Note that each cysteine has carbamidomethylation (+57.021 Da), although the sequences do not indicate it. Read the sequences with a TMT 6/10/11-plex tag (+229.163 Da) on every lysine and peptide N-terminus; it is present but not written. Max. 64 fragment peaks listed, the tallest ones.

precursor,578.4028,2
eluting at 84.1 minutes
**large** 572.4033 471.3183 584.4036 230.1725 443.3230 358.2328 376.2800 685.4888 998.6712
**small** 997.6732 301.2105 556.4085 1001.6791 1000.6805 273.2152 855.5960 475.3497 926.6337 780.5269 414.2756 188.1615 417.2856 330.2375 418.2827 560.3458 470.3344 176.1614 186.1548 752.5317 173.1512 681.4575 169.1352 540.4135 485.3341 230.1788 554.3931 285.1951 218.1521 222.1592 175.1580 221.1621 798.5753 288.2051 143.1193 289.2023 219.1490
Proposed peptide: AGIIPVK (0.99)
Calculated monoisotopic mass: 1154.7793 Da; Error: +10.2 ppm; Bonds covered: 6 of 6; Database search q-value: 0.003; Protein match: 4-hydroxy-2-oxovalerate aldolase (Dhaf_1245, B8G187); Species: Desulfitobacterium hafniense; Precursor neutral mass: 1154.791 Da; Termini: one end was not made by the enzyme; Order not shown by the fragments: none
Labelled peaks:
230.17	cleaved tag
273.22	a1
301.21	b1
330.24	a2
358.23	b2
376.28	y1
443.32	a3
471.32	b3
475.35	y2
554.39	y3-H2O
556.41	a4
572.40	y3
584.40	b4
681.46	b5
685.49	y4
752.53	a6
780.53	b6
798.58	y5
855.60	y6

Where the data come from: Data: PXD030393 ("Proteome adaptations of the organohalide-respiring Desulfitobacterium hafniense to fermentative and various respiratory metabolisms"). The sample under study is from Desulfitobacterium hafniense DCB-2. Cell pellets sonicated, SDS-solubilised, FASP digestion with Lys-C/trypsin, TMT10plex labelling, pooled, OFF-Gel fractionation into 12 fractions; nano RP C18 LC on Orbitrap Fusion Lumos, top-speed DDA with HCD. The sample: strain: DCB-2; material: cells; extract: OFF-Gel peptide fraction; fraction: 12. Proteins were cut into peptides with trypsin. Instrument used: Orbitrap Fusion Lumos. Fragmentation used: HCD.